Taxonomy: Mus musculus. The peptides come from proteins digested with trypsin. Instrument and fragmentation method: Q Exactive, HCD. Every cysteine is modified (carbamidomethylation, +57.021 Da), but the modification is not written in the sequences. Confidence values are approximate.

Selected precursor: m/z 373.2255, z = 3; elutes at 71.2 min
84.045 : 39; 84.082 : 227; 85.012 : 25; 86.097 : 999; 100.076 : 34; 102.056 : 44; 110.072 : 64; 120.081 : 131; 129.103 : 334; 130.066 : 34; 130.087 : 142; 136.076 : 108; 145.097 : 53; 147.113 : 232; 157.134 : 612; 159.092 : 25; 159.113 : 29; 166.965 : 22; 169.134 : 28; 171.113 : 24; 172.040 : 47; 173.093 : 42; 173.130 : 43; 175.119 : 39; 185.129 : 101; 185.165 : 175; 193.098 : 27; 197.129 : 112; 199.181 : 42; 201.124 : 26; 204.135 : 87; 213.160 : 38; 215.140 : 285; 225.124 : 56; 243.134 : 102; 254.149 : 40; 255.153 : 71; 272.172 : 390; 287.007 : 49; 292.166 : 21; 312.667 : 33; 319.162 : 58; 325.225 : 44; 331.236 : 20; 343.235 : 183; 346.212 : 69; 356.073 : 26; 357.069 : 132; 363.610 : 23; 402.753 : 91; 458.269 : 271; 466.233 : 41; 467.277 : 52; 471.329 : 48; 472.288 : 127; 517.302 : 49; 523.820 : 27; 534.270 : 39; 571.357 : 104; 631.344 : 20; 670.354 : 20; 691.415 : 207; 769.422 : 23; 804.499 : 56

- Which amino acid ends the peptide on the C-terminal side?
  Lysine (K)

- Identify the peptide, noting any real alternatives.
  AIELGYKPVK (secure, 99%)

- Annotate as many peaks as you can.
  84.05  imm. E-H2O
84.08  imm. K-NH3
86.10  imm. L/I
102.06  imm. E
129.10  y1-H2O
130.09  y1-NH3
136.08  imm. Y
147.11  y1
157.13  a2
169.13  internal PV-CO
171.11  internal LG
185.13  b2
197.13  internal PV
215.14  internal IE-CO
225.12  internal IE-H2O
243.13  internal IE
292.17  internal YK
325.23  y3-H2O
343.24  y3
346.21  y6^2
402.75  y7^2
458.27  y8-H2O^2
467.28  y8^2
471.33  y4
523.82  y9^2
691.42  y6
804.50  y7

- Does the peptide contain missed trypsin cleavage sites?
  No, none.